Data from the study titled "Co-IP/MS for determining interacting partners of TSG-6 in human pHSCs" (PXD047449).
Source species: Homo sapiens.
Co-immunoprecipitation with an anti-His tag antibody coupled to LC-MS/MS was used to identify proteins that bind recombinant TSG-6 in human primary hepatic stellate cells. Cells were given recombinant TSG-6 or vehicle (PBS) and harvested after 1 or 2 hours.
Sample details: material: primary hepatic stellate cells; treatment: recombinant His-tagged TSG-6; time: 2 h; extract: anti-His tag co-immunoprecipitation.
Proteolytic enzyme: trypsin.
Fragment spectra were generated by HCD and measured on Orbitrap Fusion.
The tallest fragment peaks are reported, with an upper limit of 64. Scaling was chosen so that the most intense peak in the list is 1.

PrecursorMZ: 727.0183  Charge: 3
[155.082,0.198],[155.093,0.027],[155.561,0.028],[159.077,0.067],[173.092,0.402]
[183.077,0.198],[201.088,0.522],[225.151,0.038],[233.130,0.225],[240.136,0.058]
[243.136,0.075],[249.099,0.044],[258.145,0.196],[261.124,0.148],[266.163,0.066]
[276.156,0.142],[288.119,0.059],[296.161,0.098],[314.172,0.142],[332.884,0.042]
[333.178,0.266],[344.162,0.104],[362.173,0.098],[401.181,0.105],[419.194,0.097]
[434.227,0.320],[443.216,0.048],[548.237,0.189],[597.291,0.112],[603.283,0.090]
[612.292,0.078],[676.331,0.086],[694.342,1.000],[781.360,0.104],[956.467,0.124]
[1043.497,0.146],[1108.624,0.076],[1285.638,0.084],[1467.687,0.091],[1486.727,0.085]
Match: EALEHKDREDYVPYTGEK (prob. 99%)
PTMs: none; Calculated monoisotopic mass: 2178.0229 Da; Explained intensity: 85%; Bond coverage: 9 of 17; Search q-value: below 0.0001; Taxon: Homo sapiens; Precursor neutral mass: 2178.033 Da
Peak assignments:
  159.077 internal TG
  173.092 a(2)
  183.077 b(2)-H2O
  201.088 b(2)
  233.130 internal PY-CO
  243.136 internal LE
  258.145 y(2)-H2O
  261.124 internal PY
  266.163 internal HK
  276.156 y(2)
  288.119 internal TGE
  296.161 b(3)-H2O
  314.172 b(3)
  333.178 y(3)
  344.162 internal PYT-H2O
  362.173 internal PYT
  401.181 internal DRE
  419.194 internal PYTG
  434.227 y(4)
  443.216 b(4)
  548.237 internal PYTGE
  597.291 y(5)
  603.283 b(10)-H2O(2+)
  612.292 b(10)(2+)
  676.331 y(6)-H2O
  694.342 y(6)
  956.467 y(8)
  1467.687 b(12)-H2O